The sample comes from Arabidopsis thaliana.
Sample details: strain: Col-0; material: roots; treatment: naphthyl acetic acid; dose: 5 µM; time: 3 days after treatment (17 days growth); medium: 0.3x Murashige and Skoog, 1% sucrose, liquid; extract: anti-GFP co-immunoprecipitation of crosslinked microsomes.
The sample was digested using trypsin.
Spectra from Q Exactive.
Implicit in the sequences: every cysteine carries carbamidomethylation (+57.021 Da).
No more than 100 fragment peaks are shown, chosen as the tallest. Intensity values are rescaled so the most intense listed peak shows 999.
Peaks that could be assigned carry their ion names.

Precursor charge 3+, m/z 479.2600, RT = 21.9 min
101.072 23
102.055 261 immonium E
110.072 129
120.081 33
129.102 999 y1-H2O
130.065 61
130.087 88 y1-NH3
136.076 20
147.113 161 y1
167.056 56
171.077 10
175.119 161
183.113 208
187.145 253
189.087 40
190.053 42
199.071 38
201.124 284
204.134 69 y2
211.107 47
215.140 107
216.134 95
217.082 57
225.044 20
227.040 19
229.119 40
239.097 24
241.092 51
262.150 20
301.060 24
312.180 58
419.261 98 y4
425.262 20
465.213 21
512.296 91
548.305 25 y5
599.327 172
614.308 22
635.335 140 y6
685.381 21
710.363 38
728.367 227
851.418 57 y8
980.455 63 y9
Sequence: IKTLESESESKGK (98%)
Mods: none; Formula: C60H106N16O24; Calculated mass: 1434.7566 Da; Bond coverage: 7 of 12; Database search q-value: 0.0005; Observed mass: 1434.758 Da; Stretches of unproven order: I1-L4, S6-E7, S10-K11
Looks chimeric with: EVESSLHR, 2+, precursor 478.74. Ions: 175.119 -> y1; 229.119 -> b2; 312.180 -> y2; 425.262 -> y3; 512.296 -> y4; 599.327 -> y5; 728.367 -> y6